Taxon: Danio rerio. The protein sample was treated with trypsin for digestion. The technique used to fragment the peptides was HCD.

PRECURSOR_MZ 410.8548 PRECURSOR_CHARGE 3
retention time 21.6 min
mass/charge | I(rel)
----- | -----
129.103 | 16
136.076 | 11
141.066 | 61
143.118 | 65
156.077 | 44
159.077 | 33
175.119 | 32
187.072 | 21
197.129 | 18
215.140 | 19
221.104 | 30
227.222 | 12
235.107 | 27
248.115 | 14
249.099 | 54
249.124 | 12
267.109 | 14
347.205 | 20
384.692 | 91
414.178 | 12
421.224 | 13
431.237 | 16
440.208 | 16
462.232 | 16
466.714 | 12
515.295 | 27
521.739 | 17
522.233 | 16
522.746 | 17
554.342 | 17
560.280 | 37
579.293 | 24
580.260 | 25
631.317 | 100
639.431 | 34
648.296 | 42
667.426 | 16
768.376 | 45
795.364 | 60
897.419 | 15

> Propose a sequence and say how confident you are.
ADFEHAEQQR
Confidence: 99%

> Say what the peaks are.
175.119 [y1] | 431.237 [y3] | 560.280 [y4] | 631.317 [y5] | 768.376 [y6] | 384.692 [y6++] | 897.419 [y7] | 522.746 [y8++] | 580.260 [y9++] | 187.072 [b2] | 440.208 [y7-H2O++] | 159.077 [a2] | 414.178 [internal FEH]

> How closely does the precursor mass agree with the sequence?
Theoretical m/z = 410.8548, thus error = 0.0 ppm.

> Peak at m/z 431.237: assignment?
m/z 431.237 is y3: the last 3 residues (QQR), charge 1+.

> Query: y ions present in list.
y1, y3, y4, y5, y6, y7, y8 and y9.

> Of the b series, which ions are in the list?
b2.